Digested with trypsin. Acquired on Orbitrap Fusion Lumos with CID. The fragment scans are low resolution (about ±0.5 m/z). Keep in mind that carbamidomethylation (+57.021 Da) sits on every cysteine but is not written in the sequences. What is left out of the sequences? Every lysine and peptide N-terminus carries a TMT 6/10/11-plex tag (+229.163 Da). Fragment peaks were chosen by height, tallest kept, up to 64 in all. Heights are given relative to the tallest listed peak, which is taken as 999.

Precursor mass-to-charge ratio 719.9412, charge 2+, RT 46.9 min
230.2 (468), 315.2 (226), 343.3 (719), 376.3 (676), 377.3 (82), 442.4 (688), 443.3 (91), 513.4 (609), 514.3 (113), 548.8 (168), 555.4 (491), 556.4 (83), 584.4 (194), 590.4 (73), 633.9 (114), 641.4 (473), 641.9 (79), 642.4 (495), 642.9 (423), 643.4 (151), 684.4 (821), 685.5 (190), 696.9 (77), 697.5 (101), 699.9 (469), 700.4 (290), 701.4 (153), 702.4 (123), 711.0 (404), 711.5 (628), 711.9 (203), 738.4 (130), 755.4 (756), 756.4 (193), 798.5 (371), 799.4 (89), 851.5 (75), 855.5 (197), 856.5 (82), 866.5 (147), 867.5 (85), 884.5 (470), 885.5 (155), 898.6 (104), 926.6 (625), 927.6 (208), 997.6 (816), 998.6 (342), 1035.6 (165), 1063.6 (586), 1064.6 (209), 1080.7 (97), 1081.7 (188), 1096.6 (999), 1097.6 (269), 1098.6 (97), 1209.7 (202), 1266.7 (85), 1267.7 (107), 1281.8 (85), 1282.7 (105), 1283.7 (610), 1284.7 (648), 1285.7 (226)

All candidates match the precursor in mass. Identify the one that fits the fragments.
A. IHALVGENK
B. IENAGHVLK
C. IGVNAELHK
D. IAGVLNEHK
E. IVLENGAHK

Best fit: E
Tally of matched b and y ions: 5 for A, 6 for B, 9 for C, 9 for D and 17 for E.

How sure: high, 99%
Interpreted peaks: 376.3: y1; 513.4: y2; 584.4: y3; 641.4: y4; 755.4: y5; 884.5: y6; 997.6: y7; 1096.6: y8; 548.8: y8 2+; 343.3: b1; 442.4: b2; 555.4: b3; 684.4: b4; 798.5: b5; 855.5: b6; 926.6: b7; 1063.6: b8; 738.4: y5-NH3; 866.5: y6-H2O; 315.2: a1; 898.6: a7; 1035.6: a8; 711.0: p-H2O 2+; 377.3: y1 M+1; 443.3: b2 M+1; 514.3: y2 M+1; 556.4: b3 M+1; 685.5: b4 M+1; 756.4: y5 M+1; 799.4: b5 M+1; 856.5: b6 M+1; 885.5: y6 M+1; 927.6: b7 M+1; 998.6: y7 M+1; 1064.6: b8 M+1; 1097.6: y8 M+1